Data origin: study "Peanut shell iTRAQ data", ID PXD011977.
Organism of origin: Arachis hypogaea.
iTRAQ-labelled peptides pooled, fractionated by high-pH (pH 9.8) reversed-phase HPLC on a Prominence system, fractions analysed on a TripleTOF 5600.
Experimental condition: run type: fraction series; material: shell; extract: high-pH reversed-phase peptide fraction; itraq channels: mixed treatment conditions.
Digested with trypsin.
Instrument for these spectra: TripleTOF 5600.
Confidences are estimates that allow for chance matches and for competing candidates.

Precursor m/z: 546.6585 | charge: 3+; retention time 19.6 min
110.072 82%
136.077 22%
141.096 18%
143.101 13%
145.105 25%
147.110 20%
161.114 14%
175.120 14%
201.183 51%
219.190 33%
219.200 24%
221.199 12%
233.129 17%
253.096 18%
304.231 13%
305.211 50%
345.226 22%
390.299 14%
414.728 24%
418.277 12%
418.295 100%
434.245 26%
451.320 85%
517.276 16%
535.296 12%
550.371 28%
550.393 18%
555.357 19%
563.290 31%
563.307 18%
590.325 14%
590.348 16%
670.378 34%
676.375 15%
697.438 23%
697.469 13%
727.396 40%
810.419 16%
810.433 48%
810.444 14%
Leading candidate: (+304.21)-LHDGTIFVK(+304.21) [high]
Mods: an iTRAQ 8-plex tag on the N-terminus and an iTRAQ 8-plex tag on K9 | Monoisotopic mass: 1636.9762 Da | Backbone bonds with an ion: 8 of 8 | Neutral mass: 1636.954 Da
Peak identities:
110.072 82% Imm-H
136.077 22% ?
141.096 18% ?
143.101 13% ?
145.105 25% ?
147.110 20% ?
161.114 14% ?
175.120 14% ?
201.183 51% ?
219.190 33% ?
219.200 24% ?
221.199 12% ?
233.129 17% ?
253.096 18% ?
304.231 13% ?
305.211 50% cleaved tag
345.226 22% ?
390.299 14% a1
414.728 24% b5++
418.277 12% ?
418.295 100% b1
434.245 26% ?
451.320 85% y1
517.276 16% ?
535.296 12% ?
550.371 28% ?
550.393 18% y2
555.357 19% b2
563.290 31% ?
563.307 18% ?
590.325 14% ?
590.348 16% ?
670.378 34% b3
676.375 15% ?
697.438 23% ?
697.469 13% y3
727.396 40% b4
810.419 16% ?
810.433 48% ?
810.444 14% b5-H2O